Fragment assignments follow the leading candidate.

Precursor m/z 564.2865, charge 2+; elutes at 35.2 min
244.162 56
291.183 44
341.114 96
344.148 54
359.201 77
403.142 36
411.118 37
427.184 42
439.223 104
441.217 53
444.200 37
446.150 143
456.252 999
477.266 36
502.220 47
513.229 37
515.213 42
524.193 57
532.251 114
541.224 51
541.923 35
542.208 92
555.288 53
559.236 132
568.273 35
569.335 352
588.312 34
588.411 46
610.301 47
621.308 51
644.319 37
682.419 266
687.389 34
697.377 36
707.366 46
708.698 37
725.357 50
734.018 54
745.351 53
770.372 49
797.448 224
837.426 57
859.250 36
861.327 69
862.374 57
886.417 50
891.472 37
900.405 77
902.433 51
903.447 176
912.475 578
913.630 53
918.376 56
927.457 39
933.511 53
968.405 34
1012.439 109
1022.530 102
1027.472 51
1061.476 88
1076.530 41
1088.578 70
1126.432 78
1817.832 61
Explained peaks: [(359.20, "y3 +PSR"), (456.25, "y4 +P"), (569.34, "y5 +I"), (682.42, "y6 +I"), (797.45, "y7 +D"), (912.48, "y8 +D"), (446.15, "b4"), (559.24, "b5 +I"), (439.22, "y4-NH3"), (1022.53, "y9-H2O"), (541.22, "b5-H2O"), (542.21, "b5-NH3"), (555.29, "precursor-H2O^2")]
ID: SQDDIIPPSR (99%)
Modifications: none; Chemical formula: C47H78N14O18; Precursor mass error: -3.0 ppm; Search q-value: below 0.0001; Protein: Collagen alpha-1(XIV) chain (COL14A1, Q05707); Organism: Homo sapiens; Precursor neutral mass: 1126.558 Da; Order taken from the database: S1-Q2, P8-R10

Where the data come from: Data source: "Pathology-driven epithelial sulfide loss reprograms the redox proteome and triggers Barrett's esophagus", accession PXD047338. Organism(s): Homo sapiens. Protein cleavage by trypsin. Tandem mass spectra were obtained on timsTOF Pro 2.